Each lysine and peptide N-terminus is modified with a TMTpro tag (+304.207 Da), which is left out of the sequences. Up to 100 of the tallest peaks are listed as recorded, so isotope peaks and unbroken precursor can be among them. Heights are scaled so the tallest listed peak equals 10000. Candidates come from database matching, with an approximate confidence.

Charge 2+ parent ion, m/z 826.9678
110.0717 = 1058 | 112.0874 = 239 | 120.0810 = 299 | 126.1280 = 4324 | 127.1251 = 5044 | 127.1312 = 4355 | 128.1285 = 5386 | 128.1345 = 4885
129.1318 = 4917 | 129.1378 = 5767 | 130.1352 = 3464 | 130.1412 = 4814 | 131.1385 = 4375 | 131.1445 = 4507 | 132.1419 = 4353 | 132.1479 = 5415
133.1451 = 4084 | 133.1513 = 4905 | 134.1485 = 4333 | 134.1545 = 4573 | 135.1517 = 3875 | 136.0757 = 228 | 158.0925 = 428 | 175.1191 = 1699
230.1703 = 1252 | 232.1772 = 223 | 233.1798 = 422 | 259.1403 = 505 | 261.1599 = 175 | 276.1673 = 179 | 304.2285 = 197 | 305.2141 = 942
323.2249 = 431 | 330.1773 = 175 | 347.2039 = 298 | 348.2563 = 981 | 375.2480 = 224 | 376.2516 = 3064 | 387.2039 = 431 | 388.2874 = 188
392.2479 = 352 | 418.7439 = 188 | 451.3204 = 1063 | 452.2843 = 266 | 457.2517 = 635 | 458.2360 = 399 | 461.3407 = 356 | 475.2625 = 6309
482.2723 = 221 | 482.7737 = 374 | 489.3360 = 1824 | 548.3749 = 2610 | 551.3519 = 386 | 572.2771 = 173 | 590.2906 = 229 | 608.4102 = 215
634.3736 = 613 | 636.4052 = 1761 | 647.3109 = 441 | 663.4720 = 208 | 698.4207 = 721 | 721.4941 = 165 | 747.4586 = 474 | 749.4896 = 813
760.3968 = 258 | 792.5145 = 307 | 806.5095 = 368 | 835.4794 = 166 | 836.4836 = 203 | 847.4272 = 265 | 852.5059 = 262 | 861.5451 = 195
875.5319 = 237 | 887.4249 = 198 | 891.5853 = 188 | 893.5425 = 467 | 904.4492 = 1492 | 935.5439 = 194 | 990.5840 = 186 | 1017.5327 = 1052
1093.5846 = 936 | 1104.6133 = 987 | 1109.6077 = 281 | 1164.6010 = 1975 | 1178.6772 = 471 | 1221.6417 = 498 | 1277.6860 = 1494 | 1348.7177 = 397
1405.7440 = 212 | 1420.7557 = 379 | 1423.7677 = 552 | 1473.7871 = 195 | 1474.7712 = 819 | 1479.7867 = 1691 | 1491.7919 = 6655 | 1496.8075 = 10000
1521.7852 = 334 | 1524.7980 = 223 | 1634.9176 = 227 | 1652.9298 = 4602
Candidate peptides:
- AIFIGSLGDQATR - confident
Mods: only the fixed ones | Formula: C67[13C]7H122N18[15N]2O22 | Mass error: -0.5 ppm | Share of listed intensity explained: 76% | Backbone bonds with an ion: 12 of 12 | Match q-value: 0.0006 | Protein: von Willebrand factor A domain-containing protein 8 (VWA8, A3KMH1)
Annotated peaks:
112.0874	imm R-NH3
120.0810	imm F
126.1280	tag reporter
127.1251	tag reporter
127.1312	tag reporter
128.1285	tag reporter
128.1345	tag reporter
129.1318	tag reporter
129.1378	tag reporter
130.1352	tag reporter
130.1412	tag reporter
131.1385	tag reporter
131.1445	tag reporter
132.1419	tag reporter
132.1479	tag reporter
133.1451	tag reporter
133.1513	tag reporter
134.1485	tag reporter
134.1545	tag reporter
135.1517	tag reporter
158.0925	y(1)-NH3
175.1191	y(1)
259.1403	y(2)-NH3
276.1673	y(2)
305.2141	whole tag
330.1773	y(3)-NH3
347.2039	y(3)
348.2563	a(1)
376.2516	b(1)
457.2517	y(4)-H2O
458.2360	y(4)-NH3
461.3407	a(2)
475.2625	y(4)
489.3360	b(2)
572.2771	y(5)-H2O
590.2906	y(5)
608.4102	a(3)
636.4052	b(3)
647.3109	y(6)
721.4941	a(4)
749.4896	b(4)
760.3968	y(7)
806.5095	b(5)
847.4272	y(8)
875.5319	b(6)-H2O
887.4249	y(9)-NH3
893.5425	b(6)
904.4492	y(9)
1017.5327	y(10)
1164.6010	y(11)
1178.6772	b(9)
1277.6860	y(12)
1652.9298	parent

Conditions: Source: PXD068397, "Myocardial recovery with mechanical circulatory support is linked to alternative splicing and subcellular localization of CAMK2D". The sample analysed here came from Homo sapiens. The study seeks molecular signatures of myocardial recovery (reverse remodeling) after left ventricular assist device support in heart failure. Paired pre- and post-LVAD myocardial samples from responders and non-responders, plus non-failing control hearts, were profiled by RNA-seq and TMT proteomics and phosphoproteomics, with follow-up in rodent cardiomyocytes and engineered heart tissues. The proteins underwent trypsin digestion. Spectrometer: Q Exactive HF-X. Multiply charged fragments may be listed at their singly charged m/z, since the data were charge-deconvoluted.